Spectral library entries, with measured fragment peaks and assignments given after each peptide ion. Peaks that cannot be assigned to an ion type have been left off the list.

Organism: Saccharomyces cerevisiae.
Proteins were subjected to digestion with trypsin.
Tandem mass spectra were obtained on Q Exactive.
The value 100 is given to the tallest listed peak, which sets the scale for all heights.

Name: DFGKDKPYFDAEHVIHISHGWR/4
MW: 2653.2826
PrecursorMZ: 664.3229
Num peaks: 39
185.164 20 int. VI-CO
186.123 16 int. GK
213.159 9 int. VI
223.155 8 int. IH-CO
235.107 100 a2
244.128 6 int. KD
251.150 6 int. IH
263.102 12 b2
267.109 6 int. EH
278.143 7 y4²⁺
301.150 8 int. GKD
378.202 7 y6²⁺
414.561 6 y10³⁺
418.218 18 y3
429.246 8 int. GKDK
446.729 18 y7²⁺
453.173 6 int. DAEH
503.269 8 y8²⁺
552.806 8 y9²⁺
555.277 19 y4
563.245 7 b5
621.335 14 y10²⁺
642.309 64 y5
691.346 6 b6
721.374 11 y12²⁺
755.392 41 y6
775.849 14 b13²⁺
778.890 15 y13²⁺
779.389 15 y13²⁺ iso1
798.069 12 y20³⁺
825.379 12 b14²⁺
852.423 18 y14²⁺
881.921 9 b15²⁺
892.451 46 y7
933.956 7 y15²⁺
951.463 9 b8
982.482 26 y16²⁺
1005.535 33 y8
1104.611 10 y9
Estimated confidence: 0.90